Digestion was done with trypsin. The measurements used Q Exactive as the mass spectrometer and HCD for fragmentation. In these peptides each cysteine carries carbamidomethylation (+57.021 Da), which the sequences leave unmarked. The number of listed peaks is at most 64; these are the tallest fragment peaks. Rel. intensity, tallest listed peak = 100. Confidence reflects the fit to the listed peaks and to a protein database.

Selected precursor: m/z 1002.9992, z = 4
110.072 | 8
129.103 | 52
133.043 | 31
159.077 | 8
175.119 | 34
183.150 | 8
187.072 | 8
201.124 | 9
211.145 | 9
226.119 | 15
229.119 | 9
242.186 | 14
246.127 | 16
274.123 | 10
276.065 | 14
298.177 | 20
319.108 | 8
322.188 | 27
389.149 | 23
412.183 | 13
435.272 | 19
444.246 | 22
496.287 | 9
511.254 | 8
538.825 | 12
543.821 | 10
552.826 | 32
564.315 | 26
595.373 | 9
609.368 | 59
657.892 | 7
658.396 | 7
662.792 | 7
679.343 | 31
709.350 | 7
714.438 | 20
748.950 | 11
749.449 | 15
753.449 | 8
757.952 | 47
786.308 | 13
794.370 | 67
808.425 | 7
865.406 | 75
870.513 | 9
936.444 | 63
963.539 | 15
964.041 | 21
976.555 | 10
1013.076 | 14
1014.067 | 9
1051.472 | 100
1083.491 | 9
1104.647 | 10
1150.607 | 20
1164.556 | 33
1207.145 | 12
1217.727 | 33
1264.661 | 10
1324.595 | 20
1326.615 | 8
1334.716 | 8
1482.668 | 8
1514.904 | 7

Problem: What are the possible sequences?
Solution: IKSDPVIHTLLPLSPQGEVCDINGTCLDAADDELFR (very high, 98%)

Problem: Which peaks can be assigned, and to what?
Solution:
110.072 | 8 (immonium H)
129.103 | 52 (?)
133.043 | 31 (immonium C(cam))
159.077 | 8 (internal GT)
175.119 | 34 (y1)
183.150 | 8 (internal LP-CO)
187.072 | 8 (internal GE)
201.124 | 9 (internal LS)
211.145 | 9 (internal LP)
226.119 | 15 (internal PQ)
229.119 | 9 (internal EV)
242.186 | 14 (b2)
246.127 | 16 (internal CL-CO)
274.123 | 10 (internal CL)
276.065 | 14 (internal CD)
298.177 | 20 (internal PLS)
319.108 | 8 (internal GTC)
322.188 | 27 (y2)
389.149 | 23 (internal EVC)
412.183 | 13 (internal PQGE)
435.272 | 19 (y3)
444.246 | 22 (b4)
496.287 | 9 (b9++)
511.254 | 8 (internal PQGEV)
538.825 | 12 (?)
543.821 | 10 (b10-H2O++)
552.826 | 32 (b10++)
564.315 | 26 (y4)
595.373 | 9 (?)
609.368 | 59 (b11++)
657.892 | 7 (b12++)
658.396 | 7 (b12++ 13C)
662.792 | 7 (y11++)
679.343 | 31 (y5)
709.350 | 7 (?)
714.438 | 20 (b13++)
748.950 | 11 (b14-H2O++)
749.449 | 15 (b14-H2O++ 13C)
753.449 | 8 (b7)
757.952 | 47 (b14++)
786.308 | 13 (?)
794.370 | 67 (y6)
808.425 | 7 (?)
865.406 | 75 (y7)
870.513 | 9 (b16++)
936.444 | 63 (y8)
963.539 | 15 (b18++)
964.041 | 21 (b18++ 13C)
976.555 | 10 (?)
1013.076 | 14 (b19++)
1014.067 | 9 (?)
1051.472 | 100 (y9)
1083.491 | 9 (?)
1104.647 | 10 (b10)
1150.607 | 20 (b21++)
1164.556 | 33 (y10)
1207.145 | 12 (b22++)
1217.727 | 33 (b11)
1264.661 | 10 (?)
1324.595 | 20 (y11)
1326.615 | 8 (?)
1334.716 | 8 (?)
1482.668 | 8 (y13)
1514.904 | 7 (b14)

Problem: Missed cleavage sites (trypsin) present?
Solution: No cut occurred after K2, so the count is 1.

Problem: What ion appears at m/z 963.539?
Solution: Ion: b18++. m/z: 963.539. Corresponds to the first 18 residues (IKSDPVIHTLLPLSPQGE), charge 2+.

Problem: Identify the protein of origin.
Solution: F-ATPase gamma subunit (Mp_5g19870, A0AAF6BK76), residues 241 to 276 (not unique: other genes encoding it, 1).